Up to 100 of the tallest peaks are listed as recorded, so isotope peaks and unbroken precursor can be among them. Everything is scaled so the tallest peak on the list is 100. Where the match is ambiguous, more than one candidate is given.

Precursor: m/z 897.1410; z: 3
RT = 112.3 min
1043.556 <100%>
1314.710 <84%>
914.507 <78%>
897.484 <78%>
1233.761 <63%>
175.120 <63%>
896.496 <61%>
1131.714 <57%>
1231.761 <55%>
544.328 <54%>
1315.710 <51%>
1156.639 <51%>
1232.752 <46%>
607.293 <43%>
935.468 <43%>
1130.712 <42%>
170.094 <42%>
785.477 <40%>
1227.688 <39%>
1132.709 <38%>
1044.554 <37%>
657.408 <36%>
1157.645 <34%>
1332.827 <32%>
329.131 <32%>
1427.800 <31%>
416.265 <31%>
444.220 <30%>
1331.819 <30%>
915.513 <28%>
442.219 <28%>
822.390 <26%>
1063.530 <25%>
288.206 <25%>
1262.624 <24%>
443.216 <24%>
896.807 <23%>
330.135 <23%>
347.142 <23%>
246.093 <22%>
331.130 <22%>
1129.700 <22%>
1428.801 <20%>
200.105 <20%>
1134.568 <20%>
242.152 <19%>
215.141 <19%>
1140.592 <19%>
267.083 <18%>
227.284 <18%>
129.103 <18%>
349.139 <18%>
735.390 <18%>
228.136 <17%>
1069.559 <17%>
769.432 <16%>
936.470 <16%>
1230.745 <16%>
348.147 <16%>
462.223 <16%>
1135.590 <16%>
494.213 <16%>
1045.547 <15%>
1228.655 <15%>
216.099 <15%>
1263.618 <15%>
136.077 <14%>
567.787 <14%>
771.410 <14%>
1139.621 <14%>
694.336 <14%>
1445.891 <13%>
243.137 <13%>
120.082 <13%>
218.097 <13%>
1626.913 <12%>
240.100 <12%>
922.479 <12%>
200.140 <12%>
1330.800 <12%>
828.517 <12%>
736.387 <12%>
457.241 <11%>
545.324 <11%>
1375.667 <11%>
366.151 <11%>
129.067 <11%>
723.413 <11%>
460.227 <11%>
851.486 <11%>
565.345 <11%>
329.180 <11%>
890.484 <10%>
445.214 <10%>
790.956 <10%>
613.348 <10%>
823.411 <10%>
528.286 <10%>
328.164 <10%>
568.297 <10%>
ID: YCVQLSQIQAQISALEEQLQQIR (99%)
Modified residues: none
Theoretical neutral mass: 2688.3905 Da
Mass error: +4.0 ppm
Backbone bonds with an ion: 21 of 22
Protein: Keratin, type I cytoskeletal 10 (KRT10, P13645)
Location: 400-422
Order not fixed by the main ion series: Y1-C2
Labelled peaks:
175.120,y1
288.206,y2
416.265,y3
544.328,y4
657.408,y5
785.477,y6
914.507,y7
1043.556,y8
1156.639,y9
1227.688,y10
1314.710,y11
1427.800,y12
1626.913,y14
267.083,b2
366.151,b3
494.213,b4
607.293,b5
694.336,b6
822.390,b7
935.468,b8
1063.530,b9
1134.568,b10
1262.624,b11
1139.621,y9-NH3
769.432,y13-H2O++
200.105,int. QA
200.140,int. VQ-CO
215.141,int. LE-CO
216.099,int. SQ
228.136,int. VQ
242.152,int. QL
243.137,int. LE
328.164,int. QAQ
443.216,int. ALEE
457.241,int. QLSQ
136.077,imm. Y
915.513,y7 isotope
936.470,b8 isotope
1044.554,y8 isotope
1157.645,y9 isotope
1263.618,b11 isotope
1315.710,y11 isotope
1428.801,y12 isotope

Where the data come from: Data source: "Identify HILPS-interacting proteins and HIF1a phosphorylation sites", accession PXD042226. The sample analysed here came from Homo sapiens. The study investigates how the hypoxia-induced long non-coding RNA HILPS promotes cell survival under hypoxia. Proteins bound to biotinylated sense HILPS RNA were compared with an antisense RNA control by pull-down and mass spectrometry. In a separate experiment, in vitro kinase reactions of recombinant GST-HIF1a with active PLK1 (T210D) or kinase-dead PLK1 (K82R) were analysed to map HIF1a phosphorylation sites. The sample: material: RNA pull-down eluate; treatment: bait: biotinylated sense HILPS RNA. Protease used: trypsin. The mass spectrometer used was Q Exactive, with HCD as the fragmentation method.